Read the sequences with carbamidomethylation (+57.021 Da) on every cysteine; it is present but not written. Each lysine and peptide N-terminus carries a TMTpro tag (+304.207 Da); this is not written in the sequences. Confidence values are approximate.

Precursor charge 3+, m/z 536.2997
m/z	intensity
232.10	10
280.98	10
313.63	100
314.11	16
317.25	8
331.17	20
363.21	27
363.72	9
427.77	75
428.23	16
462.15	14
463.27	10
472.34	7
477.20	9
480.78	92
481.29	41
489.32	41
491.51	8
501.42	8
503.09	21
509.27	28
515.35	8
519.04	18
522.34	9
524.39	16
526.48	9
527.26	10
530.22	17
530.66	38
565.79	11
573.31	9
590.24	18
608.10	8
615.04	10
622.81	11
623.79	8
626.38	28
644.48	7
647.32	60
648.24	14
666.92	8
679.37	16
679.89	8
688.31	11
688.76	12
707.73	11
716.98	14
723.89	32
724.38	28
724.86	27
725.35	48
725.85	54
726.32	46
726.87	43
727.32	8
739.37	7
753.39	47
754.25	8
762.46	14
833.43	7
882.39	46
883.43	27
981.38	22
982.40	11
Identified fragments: 363.21 = y3 +STR | 477.20 = y4 +N | 647.32 = y6 +AV | 762.46 = y7 +D | 833.43 = y8 +A | 331.17 = b3++ +RAE | 480.78 = b6++ +LAD | 565.79 = b8++ +AV | 622.81 = b9++ +N | 716.98 = b11++ +ST | 515.35 = b2-NH3 | 644.48 = b3-NH3 | 530.66 = prec-H2O+++ | 648.24 = y6 M+1
Interpretation: RAELADAVNSTR
Confidence: very strong, 99%
Modified residues: only the fixed ones; Elemental formula: C60[13C]7H116N20[15N]2O23; Intensity explained: 23%; Backbone bonds with an ion: 7 of 11; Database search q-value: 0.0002; Species: Streptomyces formicae

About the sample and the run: Sample species: Streptomyces formicae. Sample details: material: whole-cell biomass; medium: SFM agar; time: 5 days growth. Protease for the digest: trypsin. Mass spectrometer: Orbitrap Eclipse. Fragmentation method: CID. The fragment scans are low resolution (about ±0.5 m/z).